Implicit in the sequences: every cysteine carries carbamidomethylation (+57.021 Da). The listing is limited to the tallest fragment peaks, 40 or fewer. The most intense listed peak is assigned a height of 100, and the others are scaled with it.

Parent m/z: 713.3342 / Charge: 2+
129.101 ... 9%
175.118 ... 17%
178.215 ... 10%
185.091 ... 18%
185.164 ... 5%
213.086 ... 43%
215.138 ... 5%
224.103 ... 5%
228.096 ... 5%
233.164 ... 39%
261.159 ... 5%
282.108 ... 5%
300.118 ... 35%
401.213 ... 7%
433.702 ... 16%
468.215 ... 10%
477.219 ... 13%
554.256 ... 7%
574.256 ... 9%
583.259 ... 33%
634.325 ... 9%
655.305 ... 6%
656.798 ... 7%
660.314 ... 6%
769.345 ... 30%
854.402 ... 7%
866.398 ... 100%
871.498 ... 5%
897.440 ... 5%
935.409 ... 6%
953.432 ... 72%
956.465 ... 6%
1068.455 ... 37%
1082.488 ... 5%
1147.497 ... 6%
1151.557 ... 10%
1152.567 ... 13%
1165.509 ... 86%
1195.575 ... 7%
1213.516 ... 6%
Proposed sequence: IFPDSPGGTSYER
Reliability: high
Other contenders: -
PTMs: none | Monoisotopic mass: 1424.6572 Da | Error: -2.4 ppm | Explained intensity: 83% | Protein match: NADH dehydrogenase [ubiquinone] 1 beta subcomplex subunit 9 (NDUFB9, Q9Y6M9) | Protein positions: 81-93 | Organism: Homo sapiens | Specificity: one end was not made by the enzyme
Labelled peaks:
175.118,y1
185.091,internal SP
213.086,internal PD
233.164,a2
261.159,b2
282.108,internal PDS-H2O
300.118,internal PDS
433.702,y8²⁺
468.215,y9-H2O²⁺
477.219,y9²⁺
554.256,y4
574.256,y11-H2O²⁺
583.259,y11²⁺
655.305,y5
656.798,y12²⁺
769.345,y7
854.402,b9-H2O
866.398,y8
953.432,y9
1068.455,y10
1147.497,y11-H2O
1165.509,y11

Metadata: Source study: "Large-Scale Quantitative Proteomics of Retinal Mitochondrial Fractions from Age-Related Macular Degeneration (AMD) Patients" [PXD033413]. The sample derives from Homo sapiens. Sample details: material: retinal pigment epithelium, organelle-enriched fraction; clinical group: early AMD (Minnesota Grading System stage 2). Proteins were cut into peptides with trypsin. Data were collected on Orbitrap Fusion Lumos.